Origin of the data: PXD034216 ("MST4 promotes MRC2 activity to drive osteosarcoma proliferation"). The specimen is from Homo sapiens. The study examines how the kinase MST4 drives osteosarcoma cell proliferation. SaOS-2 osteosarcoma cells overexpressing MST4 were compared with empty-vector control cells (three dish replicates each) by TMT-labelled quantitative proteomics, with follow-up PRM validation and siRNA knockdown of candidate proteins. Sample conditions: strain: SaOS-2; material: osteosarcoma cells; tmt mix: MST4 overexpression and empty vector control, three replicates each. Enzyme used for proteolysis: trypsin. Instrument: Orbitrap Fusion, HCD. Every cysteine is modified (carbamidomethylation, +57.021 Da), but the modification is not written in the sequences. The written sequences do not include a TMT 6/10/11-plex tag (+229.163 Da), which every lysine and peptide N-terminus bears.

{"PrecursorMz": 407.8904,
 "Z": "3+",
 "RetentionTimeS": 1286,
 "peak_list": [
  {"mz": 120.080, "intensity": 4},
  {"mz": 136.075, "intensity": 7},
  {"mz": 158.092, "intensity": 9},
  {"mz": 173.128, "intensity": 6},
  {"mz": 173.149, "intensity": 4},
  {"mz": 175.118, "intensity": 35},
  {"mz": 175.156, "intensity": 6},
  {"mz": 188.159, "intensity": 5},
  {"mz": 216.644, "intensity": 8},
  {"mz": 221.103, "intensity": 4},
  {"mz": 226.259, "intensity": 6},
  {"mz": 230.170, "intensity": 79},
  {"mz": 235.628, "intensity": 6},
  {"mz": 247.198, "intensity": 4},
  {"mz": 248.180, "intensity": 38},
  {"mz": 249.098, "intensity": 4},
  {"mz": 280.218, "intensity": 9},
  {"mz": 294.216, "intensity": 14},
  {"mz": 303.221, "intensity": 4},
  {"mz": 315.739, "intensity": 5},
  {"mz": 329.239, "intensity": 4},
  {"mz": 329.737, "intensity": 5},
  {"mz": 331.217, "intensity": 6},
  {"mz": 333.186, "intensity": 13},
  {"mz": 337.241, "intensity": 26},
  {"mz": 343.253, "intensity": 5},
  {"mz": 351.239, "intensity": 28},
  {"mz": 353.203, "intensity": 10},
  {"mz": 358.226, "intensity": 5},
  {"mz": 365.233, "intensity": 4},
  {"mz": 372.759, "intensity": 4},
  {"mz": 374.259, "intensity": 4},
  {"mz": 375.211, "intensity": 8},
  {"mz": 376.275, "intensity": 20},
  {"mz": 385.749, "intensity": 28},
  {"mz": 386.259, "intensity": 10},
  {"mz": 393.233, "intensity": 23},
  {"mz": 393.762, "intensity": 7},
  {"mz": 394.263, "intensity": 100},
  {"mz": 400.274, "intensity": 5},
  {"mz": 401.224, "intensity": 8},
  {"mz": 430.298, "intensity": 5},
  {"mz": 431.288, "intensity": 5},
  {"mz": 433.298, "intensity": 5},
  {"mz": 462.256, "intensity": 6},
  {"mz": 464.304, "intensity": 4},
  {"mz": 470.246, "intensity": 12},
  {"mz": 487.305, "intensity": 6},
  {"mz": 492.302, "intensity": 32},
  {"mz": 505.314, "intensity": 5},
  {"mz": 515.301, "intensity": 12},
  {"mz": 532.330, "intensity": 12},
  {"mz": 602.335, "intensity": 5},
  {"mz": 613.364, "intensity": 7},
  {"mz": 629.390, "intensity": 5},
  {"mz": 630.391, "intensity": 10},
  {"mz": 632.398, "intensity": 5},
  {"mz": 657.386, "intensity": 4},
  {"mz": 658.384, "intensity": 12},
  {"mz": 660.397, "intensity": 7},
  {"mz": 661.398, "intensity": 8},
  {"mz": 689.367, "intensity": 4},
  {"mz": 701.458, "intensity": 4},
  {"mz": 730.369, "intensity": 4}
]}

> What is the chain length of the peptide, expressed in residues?
Residue count: 8.

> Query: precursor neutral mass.
Applying (m/z − 1.00728) × 3 yields 1220.649 Da.

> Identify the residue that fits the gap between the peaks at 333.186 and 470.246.
Subtraction gives 137.060, which matches the residue mass of histidine (H) (137.059).

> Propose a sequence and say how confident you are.
YVPYHSAR, probability 0.95

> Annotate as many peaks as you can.
136.075: Y immonium | 158.092: y1-NH3 | 175.118: y1 | 230.170: cleaved tag | 235.628: y4²⁺ | 333.186: y3 | 393.233: b1 | 464.304: a2 | 470.246: y4 | 492.302: b2 | 730.369: y6

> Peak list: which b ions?
b1 and b2.